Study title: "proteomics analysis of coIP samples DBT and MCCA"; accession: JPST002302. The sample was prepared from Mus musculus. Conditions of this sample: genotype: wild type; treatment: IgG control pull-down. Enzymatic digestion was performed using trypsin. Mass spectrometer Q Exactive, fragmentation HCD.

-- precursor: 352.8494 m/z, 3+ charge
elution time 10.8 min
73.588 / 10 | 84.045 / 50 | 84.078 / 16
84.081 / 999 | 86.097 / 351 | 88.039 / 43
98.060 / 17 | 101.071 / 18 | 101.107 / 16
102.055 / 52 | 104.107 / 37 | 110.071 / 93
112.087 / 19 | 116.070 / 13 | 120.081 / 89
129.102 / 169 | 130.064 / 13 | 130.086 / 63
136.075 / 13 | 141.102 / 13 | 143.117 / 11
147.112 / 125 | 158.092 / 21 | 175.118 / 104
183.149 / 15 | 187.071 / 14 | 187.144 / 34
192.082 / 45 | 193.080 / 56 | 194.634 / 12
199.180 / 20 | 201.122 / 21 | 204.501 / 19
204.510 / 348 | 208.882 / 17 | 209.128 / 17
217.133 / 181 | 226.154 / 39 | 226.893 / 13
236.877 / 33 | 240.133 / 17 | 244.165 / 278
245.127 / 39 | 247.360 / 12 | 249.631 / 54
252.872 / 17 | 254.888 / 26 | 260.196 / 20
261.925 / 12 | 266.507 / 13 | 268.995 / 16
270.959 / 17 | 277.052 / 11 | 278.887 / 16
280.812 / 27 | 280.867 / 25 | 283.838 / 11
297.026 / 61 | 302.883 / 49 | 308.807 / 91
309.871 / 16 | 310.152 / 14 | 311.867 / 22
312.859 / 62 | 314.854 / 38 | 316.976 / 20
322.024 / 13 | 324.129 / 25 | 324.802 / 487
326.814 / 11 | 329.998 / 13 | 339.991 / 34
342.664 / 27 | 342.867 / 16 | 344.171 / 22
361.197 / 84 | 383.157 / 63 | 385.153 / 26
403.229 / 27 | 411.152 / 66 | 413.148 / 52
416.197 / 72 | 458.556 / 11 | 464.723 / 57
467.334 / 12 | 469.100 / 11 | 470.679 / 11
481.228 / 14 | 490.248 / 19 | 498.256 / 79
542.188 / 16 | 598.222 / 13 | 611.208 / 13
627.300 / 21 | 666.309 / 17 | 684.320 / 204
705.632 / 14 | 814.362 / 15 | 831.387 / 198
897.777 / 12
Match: KPFGEHWR, very high
Modified residues: none
Calculated monoisotopic mass: 1055.5301 Da
Mass error: -3.5 ppm
Bonds covered: 7 of 7
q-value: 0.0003
Organism: Mus musculus
Annotated peaks:
* 84.08 = imm K-NH3
* 684.32 = y5
* 831.39 = y6
* 175.12 = y1
* 110.07 = imm H
* 120.08 = imm F
* 361.20 = y2
* 498.26 = y3
* 416.20 = y6^2+
* 464.72 = y7^2+
* 249.63 = y3^2+
* 102.06 = imm E
* 84.05 = imm E-H2O
* 226.15 = b2
* 342.66 = y5^2+
* 324.13 = int(GEH)
* 344.17 = y2-NH3
* 158.09 = y1-NH3
* 627.30 = y4
* 112.09 = imm R-NH3
* 666.31 = y5-H2O
* 209.13 = b2-NH3
* 101.11 = a1
* 814.36 = y6-NH3
* 481.23 = y3-NH3
* 310.15 = y7^3+